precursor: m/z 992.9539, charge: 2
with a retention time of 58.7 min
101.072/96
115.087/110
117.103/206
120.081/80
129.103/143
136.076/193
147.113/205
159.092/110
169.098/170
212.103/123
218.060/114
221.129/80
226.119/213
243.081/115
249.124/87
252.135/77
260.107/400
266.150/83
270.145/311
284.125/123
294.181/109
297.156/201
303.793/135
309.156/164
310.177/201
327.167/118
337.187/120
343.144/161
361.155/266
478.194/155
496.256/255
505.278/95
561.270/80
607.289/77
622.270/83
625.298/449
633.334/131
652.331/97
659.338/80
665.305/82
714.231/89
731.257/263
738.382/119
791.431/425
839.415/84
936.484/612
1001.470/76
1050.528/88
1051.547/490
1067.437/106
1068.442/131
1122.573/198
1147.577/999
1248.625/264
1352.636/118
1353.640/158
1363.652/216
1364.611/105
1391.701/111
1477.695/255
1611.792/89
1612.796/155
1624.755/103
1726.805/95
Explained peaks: 147.113 [y1 +K], 310.177 [y2 +Y], 496.256 [y3 +W], 625.298 [y4 +E], 738.382 [y5 +I], 936.484 [y7 +PT], 1050.528 [y8 +N], 1147.577 [y9 +P], 1248.625 [y10 +T], 1363.652 [y11 +D], 1477.695 [y12 +N], 1624.755 [y13 +F], 260.107 [b2 +VC(+57.02)], 361.155 [b3 +T], 622.270 [b5 +FN], 129.103 [y1-H2O], 607.289 [y4-H2O], 343.144 [b3-H2O], 212.103 [internal-PN], 221.129 [internal-TF-CO], 249.124 [internal-TF], 309.156 [internal-PNP], 478.194 [internal-TFND], 652.331 [internal-PNPTIE], 120.081 [Imm-F], 136.076 [Imm-Y], 159.092 [Imm-W]
Sequences that fit: {"VC(+57.02)TFNDTPNPTIEWYK": 0.90}
Calculated mass: 1983.9037 Da; Precursor error: -5.2 ppm; Bonds covered: 13 of 15; Precursor neutral mass: 1983.893 Da; Termini: one end was not made by the enzyme; Order not shown by the fragments: V1-C2, P10-T11

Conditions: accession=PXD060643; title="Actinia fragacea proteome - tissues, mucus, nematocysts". Taxonomy: Actinia fragacea. Digestion was done with trypsin. Measured on Q Exactive HF (HCD).